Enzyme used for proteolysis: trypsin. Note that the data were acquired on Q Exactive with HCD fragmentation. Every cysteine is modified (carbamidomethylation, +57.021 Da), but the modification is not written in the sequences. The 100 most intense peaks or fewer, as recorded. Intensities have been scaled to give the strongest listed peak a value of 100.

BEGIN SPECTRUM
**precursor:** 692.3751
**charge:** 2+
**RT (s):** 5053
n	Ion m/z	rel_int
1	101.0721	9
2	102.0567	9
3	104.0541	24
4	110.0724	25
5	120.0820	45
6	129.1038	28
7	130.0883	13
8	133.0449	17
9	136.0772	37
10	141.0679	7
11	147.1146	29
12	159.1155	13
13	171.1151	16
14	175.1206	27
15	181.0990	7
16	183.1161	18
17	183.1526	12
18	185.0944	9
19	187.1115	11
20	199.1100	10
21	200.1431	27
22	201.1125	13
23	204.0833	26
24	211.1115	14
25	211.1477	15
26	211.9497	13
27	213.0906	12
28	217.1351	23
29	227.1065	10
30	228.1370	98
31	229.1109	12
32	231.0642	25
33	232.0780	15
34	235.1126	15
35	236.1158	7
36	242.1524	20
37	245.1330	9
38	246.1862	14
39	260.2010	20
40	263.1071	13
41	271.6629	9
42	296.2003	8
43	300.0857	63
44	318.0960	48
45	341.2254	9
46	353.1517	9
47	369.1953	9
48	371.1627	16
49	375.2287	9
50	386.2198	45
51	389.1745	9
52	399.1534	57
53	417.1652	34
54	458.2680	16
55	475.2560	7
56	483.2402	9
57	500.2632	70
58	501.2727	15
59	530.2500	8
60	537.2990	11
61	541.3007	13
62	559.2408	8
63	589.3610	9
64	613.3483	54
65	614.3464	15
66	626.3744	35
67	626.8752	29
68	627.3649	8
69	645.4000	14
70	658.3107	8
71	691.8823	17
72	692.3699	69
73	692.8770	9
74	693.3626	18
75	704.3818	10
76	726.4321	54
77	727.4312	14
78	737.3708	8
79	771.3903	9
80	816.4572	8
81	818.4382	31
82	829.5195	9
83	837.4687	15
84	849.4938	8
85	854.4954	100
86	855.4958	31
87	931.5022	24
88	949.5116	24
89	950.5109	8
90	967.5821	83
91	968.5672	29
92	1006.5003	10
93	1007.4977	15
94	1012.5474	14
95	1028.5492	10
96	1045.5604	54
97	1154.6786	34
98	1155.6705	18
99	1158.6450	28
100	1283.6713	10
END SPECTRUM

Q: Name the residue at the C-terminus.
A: That is arginine (R).

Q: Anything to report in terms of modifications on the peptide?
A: The answer is no.

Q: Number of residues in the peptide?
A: The peptide is 12 residues long.

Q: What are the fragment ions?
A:
m/z 175.1206: y1 +R
m/z 386.2198: y3 +PN
m/z 500.2632: y4 +N
m/z 613.3483: y5 +L
m/z 726.4321: y6 +L
m/z 854.4954: y7 +Q
m/z 967.5821: y8 +I
m/z 231.0642: b2 +DD
m/z 318.0960: b3 +S
m/z 417.1652: b4 +V
m/z 530.2500: b5 +I
m/z 658.3107: b6 +Q
m/z 771.3903: b7 +L
m/z 369.1953: y3-NH3
m/z 483.2402: y4-NH3
m/z 837.4687: y7-NH3
m/z 300.0857: b3-H2O
m/z 399.1534: b4-H2O
m/z 692.3699: prec++
m/z 101.0721: Imm-Q
m/z 614.3464: y5 iso1
m/z 692.8770: prec++ iso1
m/z 727.4312: y6 iso1
m/z 855.4958: y7 iso1

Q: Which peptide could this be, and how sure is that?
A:
- DDSVIQLLNPNR 99%

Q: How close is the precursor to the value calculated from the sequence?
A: Theoretical m/z 692.3650; mass error +14.6 ppm.

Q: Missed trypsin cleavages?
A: Missed cleavages: none.